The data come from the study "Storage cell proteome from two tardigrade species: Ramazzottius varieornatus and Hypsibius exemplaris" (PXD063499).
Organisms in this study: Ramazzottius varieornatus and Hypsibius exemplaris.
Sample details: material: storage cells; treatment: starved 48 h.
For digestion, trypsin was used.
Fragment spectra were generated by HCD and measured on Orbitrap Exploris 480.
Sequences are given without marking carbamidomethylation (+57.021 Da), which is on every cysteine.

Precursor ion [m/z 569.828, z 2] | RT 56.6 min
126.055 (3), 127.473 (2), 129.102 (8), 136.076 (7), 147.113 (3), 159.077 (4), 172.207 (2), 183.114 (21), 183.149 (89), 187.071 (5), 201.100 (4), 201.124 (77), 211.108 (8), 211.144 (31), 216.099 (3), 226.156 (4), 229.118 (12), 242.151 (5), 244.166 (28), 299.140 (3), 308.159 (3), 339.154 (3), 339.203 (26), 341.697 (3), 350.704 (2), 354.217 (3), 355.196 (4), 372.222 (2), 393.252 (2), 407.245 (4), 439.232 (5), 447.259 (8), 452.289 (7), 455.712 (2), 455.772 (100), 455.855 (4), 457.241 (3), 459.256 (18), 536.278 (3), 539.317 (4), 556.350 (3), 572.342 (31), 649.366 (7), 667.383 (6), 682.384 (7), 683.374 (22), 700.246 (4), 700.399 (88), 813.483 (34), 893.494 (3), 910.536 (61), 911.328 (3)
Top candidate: EVPIQLSQPK - 0.99
Modifications: none
Molecular formula: C51H87N13O16
Share of listed intensity explained: 88%
Order not shown by the fragments: E1-V2
Peak annotations: y1-H2O = 129.102, y1 = 147.113, PI-CO internal = 183.149, a2 = 201.124, b2-H2O = 211.108, PI internal = 211.144, SQ internal = 216.099, y2-H2O = 226.156, b2 = 229.118, IQ internal = 242.151, y2 = 244.166, b3-H2O = 308.159, PIQ internal = 339.203, y6-H2O 2+ = 341.697, y6 2+ = 350.704, y3-NH3 = 355.196, y3 = 372.222, y7 2+ = 407.245, y8-NH3 2+ = 447.259, PIQL internal = 452.289, y8 2+ = 455.772, QLSQ internal = 457.241, y4 = 459.256, PIQLS internal = 539.317, y5 = 572.342, y6-H2O = 682.384, y6-NH3 = 683.374, y6 = 700.399, y7 = 813.483, y8 = 910.536